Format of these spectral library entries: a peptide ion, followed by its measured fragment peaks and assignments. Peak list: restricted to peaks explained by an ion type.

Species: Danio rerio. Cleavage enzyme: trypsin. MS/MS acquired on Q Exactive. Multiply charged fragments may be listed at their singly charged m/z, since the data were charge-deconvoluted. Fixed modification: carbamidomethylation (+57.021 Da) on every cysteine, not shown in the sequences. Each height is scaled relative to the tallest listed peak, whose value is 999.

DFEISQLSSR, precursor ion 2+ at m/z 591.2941
mass: 919.4849, I: 339, id: y8; mass: 790.4413, I: 448, id: y7; mass: 677.3568, I: 851, id: y6; mass: 660.3332, I: 39, id: y6-NH3; mass: 573.2930, I: 36, id: y5-NH3; mass: 462.2676, I: 125, id: y4; mass: 392.1447, I: 280, id: b3; mass: 349.1829, I: 153, id: y3; mass: 277.1177, I: 40, id: internal FE; mass: 263.1023, I: 518, id: b2
mass: 262.1501, I: 58, id: y2; mass: 243.1336, I: 56, id: internal EI; mass: 235.1073, I: 999, id: a2; mass: 216.0984, I: 97, id: internal SQ; mass: 215.1390, I: 170, id: internal EI-CO; mass: 201.1232, I: 136, id: internal IS; mass: 183.1129, I: 46, id: internal IS-H2O; mass: 175.1188, I: 218, id: y1; mass: 173.1285, I: 72, id: internal IS-CO; mass: 158.0923, I: 41, id: y1-NH3
mass: 120.0809, I: 553, id: immonium F; mass: 102.0553, I: 88, id: immonium E; mass: 101.0713, I: 87, id: immonium Q
How sure: very strong, 99%

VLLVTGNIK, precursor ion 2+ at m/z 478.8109
mass: 857.5542, I: 17, id: y8; mass: 744.4589, I: 433, id: y7; mass: 631.3755, I: 319, id: y6; mass: 532.3076, I: 335, id: y5; mass: 431.2632, I: 103, id: y4; mass: 414.2330, I: 13, id: y4-NH3; mass: 386.2025, I: 40, id: internal TGNI; mass: 374.2410, I: 13, id: y3; mass: 372.1857, I: 29, id: internal VTGN; mass: 326.2445, I: 78, id: b3
mass: 273.1194, I: 89, id: internal TGN; mass: 260.1966, I: 35, id: y2; mass: 227.1755, I: 29, id: internal LL; mass: 216.1356, I: 14, id: y4^2; mass: 213.1597, I: 565, id: b2; mass: 201.1234, I: 25, id: internal VT; mass: 199.1803, I: 48, id: internal LL-CO; mass: 185.1647, I: 999, id: a2; mass: 183.1118, I: 19, id: internal VT-H2O; mass: 172.0719, I: 14, id: internal GN
mass: 147.1131, I: 73, id: y1; mass: 130.0863, I: 36, id: y1-NH3; mass: 129.1024, I: 66, id: y1-H2O
How sure: very strong, 99%

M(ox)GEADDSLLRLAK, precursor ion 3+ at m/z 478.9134
mass: 1287.6907, I: 215, id: y12; mass: 1101.6237, I: 682, id: y10; mass: 1040.5018, I: 239, id: b10-CH4SO; mass: 1030.5837, I: 643, id: y9; mass: 915.5684, I: 224, id: y8; mass: 800.5330, I: 381, id: y7; mass: 713.4956, I: 131, id: y6; mass: 615.8369, I: 126, id: y11^2; mass: 600.4169, I: 775, id: y5; mass: 583.3941, I: 143, id: y5-NH3
mass: 571.1974, I: 106, id: b6-CH4SO; mass: 487.3360, I: 338, id: y4; mass: 331.2342, I: 243, id: y3; mass: 270.1079, I: 265, id: b3-CH4SO; mass: 258.1079, I: 122, id: internal GEA; mass: 240.0960, I: 100, id: internal GEA-H2O; mass: 218.1500, I: 454, id: y2; mass: 205.0637, I: 321, id: b2; mass: 177.0686, I: 178, id: a2; mass: 147.1126, I: 999, id: y1
mass: 141.0656, I: 298, id: b2-CH4SO; mass: 130.0864, I: 920, id: y1-NH3; mass: 129.1023, I: 872, id: y1-H2O; mass: 102.0557, I: 273, id: immonium E
How sure: very strong, 99%

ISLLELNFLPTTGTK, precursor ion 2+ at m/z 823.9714
mass: 1333.7260, I: 148, id: y12; mass: 1220.6456, I: 311, id: y11; mass: 1203.6271, I: 57, id: y11-NH3; mass: 1091.6082, I: 347, id: y10; mass: 978.5254, I: 376, id: y9; mass: 864.4808, I: 226, id: y8; mass: 717.4139, I: 241, id: y7; mass: 604.3297, I: 999, id: y6; mass: 586.3219, I: 105, id: y6-H2O; mass: 556.3341, I: 66, id: b5
mass: 538.3207, I: 67, id: b5-H2O; mass: 528.3369, I: 20, id: a5; mass: 507.2712, I: 17, id: y5; mass: 504.2448, I: 39, id: internal ELNF; mass: 458.2250, I: 16, id: internal PTTGT; mass: 443.2512, I: 176, id: internal SLLE; mass: 427.2922, I: 29, id: b4; mass: 406.2306, I: 91, id: y4; mass: 399.2968, I: 46, id: a4; mass: 375.2018, I: 57, id: internal LNF
mass: 356.2194, I: 102, id: internal LLE; mass: 314.2070, I: 257, id: b3; mass: 305.1814, I: 54, id: y3; mass: 296.1965, I: 435, id: b3-H2O; mass: 261.1589, I: 28, id: internal FL; mass: 243.1334, I: 123, id: internal LE; mass: 228.1346, I: 57, id: internal LN; mass: 227.1751, I: 67, id: internal LL; mass: 225.1230, I: 18, id: internal LE-H2O; mass: 215.1389, I: 72, id: internal LE-CO
mass: 201.1228, I: 220, id: b2; mass: 200.1396, I: 52, id: internal LN-CO; mass: 199.1801, I: 65, id: internal LL-CO; mass: 183.1123, I: 77, id: b2-H2O; mass: 173.1279, I: 87, id: a2; mass: 147.1129, I: 67, id: y1; mass: 130.0862, I: 20, id: y1-NH3; mass: 129.1022, I: 74, id: y1-H2O; mass: 120.0807, I: 58, id: immonium F
How sure: very strong, 99%

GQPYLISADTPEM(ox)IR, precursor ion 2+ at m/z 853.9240
mass: 1521.7609, I: 135, id: y13; mass: 1261.6384, I: 165, id: y11; mass: 1148.5511, I: 449, id: y10; mass: 1084.5659, I: 179, id: y10-CH4SO; mass: 1035.4753, I: 999, id: y9; mass: 971.4776, I: 532, id: y9-CH4SO; mass: 948.4473, I: 294, id: y8; mass: 877.4089, I: 212, id: y7; mass: 762.3788, I: 389, id: y6; mass: 698.3836, I: 172, id: y6-CH4SO
mass: 661.3381, I: 149, id: y5; mass: 559.2873, I: 179, id: b5; mass: 487.2909, I: 111, id: internal PYLI; mass: 446.2032, I: 77, id: b4; mass: 418.2094, I: 66, id: y3-NH3; mass: 389.1813, I: 78, id: internal QPY; mass: 374.2076, I: 875, id: internal PYL; mass: 186.0869, I: 351, id: b2; mass: 175.1190, I: 162, id: y1; mass: 169.0609, I: 146, id: b2-NH3
mass: 136.0757, I: 735, id: immonium Y
How sure: very strong, 99%

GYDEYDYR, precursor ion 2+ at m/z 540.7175
mass: 860.3394, I: 212, id: y6; mass: 745.3125, I: 75, id: y5; mass: 616.2698, I: 72, id: y4; mass: 453.2090, I: 37, id: y3; mass: 338.1817, I: 368, id: y2; mass: 336.1196, I: 32, id: b3; mass: 321.1552, I: 34, id: y2-NH3; mass: 279.0983, I: 20, id: internal YD; mass: 245.0755, I: 38, id: internal DE; mass: 221.0916, I: 66, id: b2
mass: 217.0816, I: 27, id: internal DE-CO; mass: 193.0969, I: 437, id: a2; mass: 175.1188, I: 124, id: y1; mass: 158.0926, I: 19, id: y1-NH3; mass: 136.0756, I: 999, id: immonium Y; mass: 102.0554, I: 42, id: immonium E
How sure: very strong, 99%